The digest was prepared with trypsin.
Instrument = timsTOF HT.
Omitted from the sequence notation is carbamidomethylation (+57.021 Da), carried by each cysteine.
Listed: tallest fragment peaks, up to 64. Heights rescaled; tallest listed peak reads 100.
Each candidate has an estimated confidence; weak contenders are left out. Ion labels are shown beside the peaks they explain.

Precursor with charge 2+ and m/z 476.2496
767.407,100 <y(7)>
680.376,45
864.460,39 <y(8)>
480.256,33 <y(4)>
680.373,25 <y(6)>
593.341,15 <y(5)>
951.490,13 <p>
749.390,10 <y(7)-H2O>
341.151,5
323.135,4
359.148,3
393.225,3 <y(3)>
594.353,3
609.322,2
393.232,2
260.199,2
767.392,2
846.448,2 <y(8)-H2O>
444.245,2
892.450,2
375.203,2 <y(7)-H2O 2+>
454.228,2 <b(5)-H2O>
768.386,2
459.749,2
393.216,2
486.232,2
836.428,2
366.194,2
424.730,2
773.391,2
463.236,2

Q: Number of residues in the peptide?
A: Length: 9 residues.

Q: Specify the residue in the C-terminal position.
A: It is arginine (R).

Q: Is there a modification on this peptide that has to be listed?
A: No modification to report.

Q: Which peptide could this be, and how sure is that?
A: SPSSISFAR, probability 99%

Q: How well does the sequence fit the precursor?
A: With a calculated m/z of 476.2483, the error comes to +2.6 ppm.

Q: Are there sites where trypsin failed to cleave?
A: Missed sites: 0.

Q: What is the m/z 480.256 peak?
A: The m/z 480.256 peak is y(4), meaning the last 4 residues (SFAR), charge 1+.

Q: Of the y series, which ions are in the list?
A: y3, y4, y5, y6, y7 and y8.